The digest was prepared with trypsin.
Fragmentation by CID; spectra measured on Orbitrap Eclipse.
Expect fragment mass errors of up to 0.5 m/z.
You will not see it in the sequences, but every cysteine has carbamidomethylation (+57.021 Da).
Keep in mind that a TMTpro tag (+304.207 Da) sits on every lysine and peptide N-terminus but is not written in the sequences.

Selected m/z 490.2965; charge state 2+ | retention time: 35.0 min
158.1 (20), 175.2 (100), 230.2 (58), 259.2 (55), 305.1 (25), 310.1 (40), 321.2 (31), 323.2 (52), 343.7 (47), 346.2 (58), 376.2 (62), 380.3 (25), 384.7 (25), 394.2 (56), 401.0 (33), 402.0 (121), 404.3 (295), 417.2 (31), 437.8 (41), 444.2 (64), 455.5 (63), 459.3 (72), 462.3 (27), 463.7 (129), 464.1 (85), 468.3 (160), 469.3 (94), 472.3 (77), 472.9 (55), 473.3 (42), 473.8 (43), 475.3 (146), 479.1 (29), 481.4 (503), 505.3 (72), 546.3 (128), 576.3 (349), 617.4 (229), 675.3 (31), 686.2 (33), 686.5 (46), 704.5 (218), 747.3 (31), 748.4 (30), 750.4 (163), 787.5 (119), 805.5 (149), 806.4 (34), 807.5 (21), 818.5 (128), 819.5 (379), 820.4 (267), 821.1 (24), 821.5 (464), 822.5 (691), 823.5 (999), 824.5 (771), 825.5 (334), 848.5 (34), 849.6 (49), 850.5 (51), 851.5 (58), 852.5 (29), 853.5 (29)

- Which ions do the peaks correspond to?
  [(175.2, "y1"), (505.3, "y5"), (576.3, "y6"), (404.3, "b1"), (475.3, "b2"), (546.3, "b3"), (617.4, "b4"), (704.5, "b5"), (805.5, "b6"), (259.2, "y2-17"), (346.2, "y3-17"), (787.5, "b6-18"), (481.4, "parent-18^2"), (806.4, "b6 isotope")]

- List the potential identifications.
  1. VAAASTR (99%)

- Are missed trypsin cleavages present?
  Count: 0.

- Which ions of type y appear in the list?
  y1, y5 and y6.

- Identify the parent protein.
  Peptidase S8/S53 domain-containing protein (KY5_5080, A0A291QEW0), residues 993 to 999.

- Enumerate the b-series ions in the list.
  b1, b2, b3, b4, b5 and b6.